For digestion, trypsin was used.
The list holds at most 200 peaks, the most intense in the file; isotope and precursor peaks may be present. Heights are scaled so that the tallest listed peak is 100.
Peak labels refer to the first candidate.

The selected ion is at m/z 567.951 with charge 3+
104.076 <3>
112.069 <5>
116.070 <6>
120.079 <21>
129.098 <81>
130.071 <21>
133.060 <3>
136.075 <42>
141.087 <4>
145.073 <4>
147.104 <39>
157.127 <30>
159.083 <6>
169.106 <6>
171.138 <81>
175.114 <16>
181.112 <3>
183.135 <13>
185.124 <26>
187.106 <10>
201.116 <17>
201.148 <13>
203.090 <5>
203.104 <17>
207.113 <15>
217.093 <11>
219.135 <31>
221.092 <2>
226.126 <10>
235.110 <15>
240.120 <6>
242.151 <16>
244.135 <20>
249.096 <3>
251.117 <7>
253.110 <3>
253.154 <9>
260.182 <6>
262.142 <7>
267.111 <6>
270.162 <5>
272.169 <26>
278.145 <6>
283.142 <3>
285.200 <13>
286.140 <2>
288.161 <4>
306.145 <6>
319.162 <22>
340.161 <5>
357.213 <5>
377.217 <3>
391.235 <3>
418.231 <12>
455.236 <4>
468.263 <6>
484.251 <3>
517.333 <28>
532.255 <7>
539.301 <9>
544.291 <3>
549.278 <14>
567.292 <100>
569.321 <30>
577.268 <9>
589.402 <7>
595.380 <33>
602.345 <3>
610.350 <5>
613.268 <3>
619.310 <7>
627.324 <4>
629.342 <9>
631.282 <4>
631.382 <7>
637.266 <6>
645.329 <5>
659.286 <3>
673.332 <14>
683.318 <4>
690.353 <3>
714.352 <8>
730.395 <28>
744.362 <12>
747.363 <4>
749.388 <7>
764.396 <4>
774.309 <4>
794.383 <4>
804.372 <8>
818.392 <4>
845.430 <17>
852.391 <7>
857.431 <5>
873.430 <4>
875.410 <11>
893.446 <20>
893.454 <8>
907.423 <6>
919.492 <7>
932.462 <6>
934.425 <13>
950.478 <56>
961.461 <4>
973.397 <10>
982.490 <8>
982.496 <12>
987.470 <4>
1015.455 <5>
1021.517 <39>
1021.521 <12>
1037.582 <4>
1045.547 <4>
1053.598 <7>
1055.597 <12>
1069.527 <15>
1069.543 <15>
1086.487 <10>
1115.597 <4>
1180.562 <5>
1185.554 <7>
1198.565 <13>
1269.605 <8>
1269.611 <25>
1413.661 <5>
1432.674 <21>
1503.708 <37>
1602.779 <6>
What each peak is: 136.075 [immonium Y]; 262.142 [y2]; 319.162 [y3]; 418.231 [y4]; 577.268 [b11-H2O++]; 602.345 [y6]; 845.430 [y8]; 982.496 [y9]; 1069.527 [y10]; 1180.562 [y11-H2O]; 1198.565 [y11]; 1269.605 [y12]; 1432.674 [y13]; 1503.708 [y14]; 1602.779 [y15]
Hits:
1. VVAYAESHDQALVGDK (high, 99%)
Order taken from the database: D9-Q10, A11-L12, D15-K16